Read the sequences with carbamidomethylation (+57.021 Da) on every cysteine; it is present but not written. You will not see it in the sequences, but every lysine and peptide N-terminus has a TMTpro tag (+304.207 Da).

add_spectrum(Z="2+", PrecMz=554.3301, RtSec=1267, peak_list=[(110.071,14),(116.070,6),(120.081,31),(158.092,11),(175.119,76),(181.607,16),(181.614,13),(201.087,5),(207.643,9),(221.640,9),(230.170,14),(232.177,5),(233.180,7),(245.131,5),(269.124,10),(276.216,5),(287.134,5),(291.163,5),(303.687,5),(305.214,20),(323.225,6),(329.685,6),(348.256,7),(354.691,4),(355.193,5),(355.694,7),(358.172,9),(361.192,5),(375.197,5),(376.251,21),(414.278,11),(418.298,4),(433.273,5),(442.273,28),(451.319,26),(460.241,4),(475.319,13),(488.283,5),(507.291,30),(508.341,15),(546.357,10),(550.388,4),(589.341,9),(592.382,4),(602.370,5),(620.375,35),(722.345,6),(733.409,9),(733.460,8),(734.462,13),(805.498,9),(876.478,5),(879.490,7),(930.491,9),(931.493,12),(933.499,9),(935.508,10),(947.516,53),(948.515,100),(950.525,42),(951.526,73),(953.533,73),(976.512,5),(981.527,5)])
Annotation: 175.119 is y1 +R | 375.197 is y3 +AE | 488.283 is y4 +I | 376.251 is b1 +A | 507.291 is b2 +M | 620.375 is b3 +I | 733.460 is b4 +I | 158.092 is y1-NH3 | 287.134 is y2-NH3 | 358.172 is y3-NH3 | 602.370 is b3-H2O | 348.256 is a1 | 592.382 is a3 | 305.214 is cleaved tag
Best hit: AMIIAER (confidence 98%)
PTMs: only the fixed ones
Calculated monoisotopic mass: 1106.6443 Da
Precursor mass error: +1.3 ppm
Cleavages seen: 5 of 6
Source protein: Small ribosomal subunit protein mS34 (MRPS34, P82930)
Order not shown by the fragments: A5-E6

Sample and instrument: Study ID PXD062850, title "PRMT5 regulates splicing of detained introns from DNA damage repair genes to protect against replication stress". The specimen is from Homo sapiens. The sample: material: Merkel cell carcinoma cells. Proteolytic enzyme: trypsin. Measured on Orbitrap Eclipse (HCD).